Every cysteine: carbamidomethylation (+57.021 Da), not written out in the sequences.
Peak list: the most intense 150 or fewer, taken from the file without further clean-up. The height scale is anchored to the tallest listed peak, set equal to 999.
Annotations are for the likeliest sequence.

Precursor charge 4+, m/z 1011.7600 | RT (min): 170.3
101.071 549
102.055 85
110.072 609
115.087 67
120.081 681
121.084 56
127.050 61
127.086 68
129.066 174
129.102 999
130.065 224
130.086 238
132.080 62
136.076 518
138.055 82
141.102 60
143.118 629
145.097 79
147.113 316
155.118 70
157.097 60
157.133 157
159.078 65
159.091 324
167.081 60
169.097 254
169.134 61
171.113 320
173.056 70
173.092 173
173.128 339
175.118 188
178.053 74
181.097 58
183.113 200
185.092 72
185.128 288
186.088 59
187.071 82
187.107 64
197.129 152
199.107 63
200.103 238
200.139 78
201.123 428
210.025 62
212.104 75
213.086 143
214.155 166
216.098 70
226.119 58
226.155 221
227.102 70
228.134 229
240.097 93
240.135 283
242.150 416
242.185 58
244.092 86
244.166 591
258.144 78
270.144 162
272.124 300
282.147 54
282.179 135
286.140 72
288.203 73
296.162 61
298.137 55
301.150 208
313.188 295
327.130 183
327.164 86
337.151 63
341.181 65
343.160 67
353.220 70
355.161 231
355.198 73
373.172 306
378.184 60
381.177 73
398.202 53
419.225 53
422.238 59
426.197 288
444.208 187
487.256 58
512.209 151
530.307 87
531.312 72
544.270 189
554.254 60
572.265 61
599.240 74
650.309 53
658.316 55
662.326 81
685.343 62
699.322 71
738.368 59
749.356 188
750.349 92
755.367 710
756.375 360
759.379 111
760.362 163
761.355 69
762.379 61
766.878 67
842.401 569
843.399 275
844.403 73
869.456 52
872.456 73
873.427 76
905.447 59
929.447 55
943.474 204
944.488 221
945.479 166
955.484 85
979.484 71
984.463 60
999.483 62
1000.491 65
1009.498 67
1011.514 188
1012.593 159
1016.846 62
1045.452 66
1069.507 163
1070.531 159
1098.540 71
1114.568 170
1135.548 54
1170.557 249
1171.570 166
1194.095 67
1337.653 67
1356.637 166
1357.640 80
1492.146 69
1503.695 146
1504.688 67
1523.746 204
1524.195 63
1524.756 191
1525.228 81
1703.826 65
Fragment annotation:
147.113 y1 +K
244.166 y2 +P
187.107 y3(2+) +E
487.256 y5 +GG
544.270 y6 +G
658.316 y7 +N
755.367 y8 +P
378.184 y8(2+)
842.401 y9 +S
955.484 y10 +L
1069.507 y11 +N
1170.557 y12 +T
1356.637 y13 +W
1503.695 y14 +F
1703.826 y16 +SI
173.056 b2 +GD
272.124 b3 +V
373.172 b4 +T
444.208 b5 +A
572.265 b6 +Q
685.343 b7 +I
869.456 b9 +AL
129.102 y1-H2O
130.086 y1-NH3
226.155 y2-H2O
355.198 y3-H2O
355.161 b4-H2O
426.197 b5-H2O
554.254 b6-H2O
738.368 b8-H2O
244.092 int(GGE)
282.179 int(PAL)
301.150 int(TAQ)
313.188 int(AQI)
512.209 int(PNGGGE)
101.071 imm. Q
102.055 imm. E
110.072 imm. H
120.081 imm. F
159.091 imm. W
121.084 imm. F isotope
756.375 y8 isotope
843.399 y9 isotope
844.403 y9 2nd isotope
1171.570 y12 isotope
1357.640 y13 isotope
1504.688 y14 isotope
Call: GDVTAQIALQPALKFN[Deamidated]GGGHINHSIFWTNLSPNGGGEPK
Conf.: 40%
Other possibilities: GDVTAQIALQ[Deamidated]PALKFNGGGHINHSIFWTNLSPNGGGEPK (15%); GDVTAQ[Deamidated]IALQPALKFNGGGHINHSIFWTNLSPNGGGEPK (10%); GDVTAQIALQPALKFNGGGHINHSIFWTNLSPNGGGEPK selected as M+1 (10%); another sequence or form (25%)
Measured neutral mass: 4043.011 Da

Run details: The sample was sourced from Homo sapiens. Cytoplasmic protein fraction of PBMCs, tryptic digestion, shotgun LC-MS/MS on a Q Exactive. Conditions of this sample: material: peripheral blood mononuclear cells; treatment: inflammatory stimulation; extract: cytoplasmic protein fraction; method: Q Exactive, shotgun LC-MS/MS. Cleavage enzyme: trypsin. Fragmentation mode: HCD.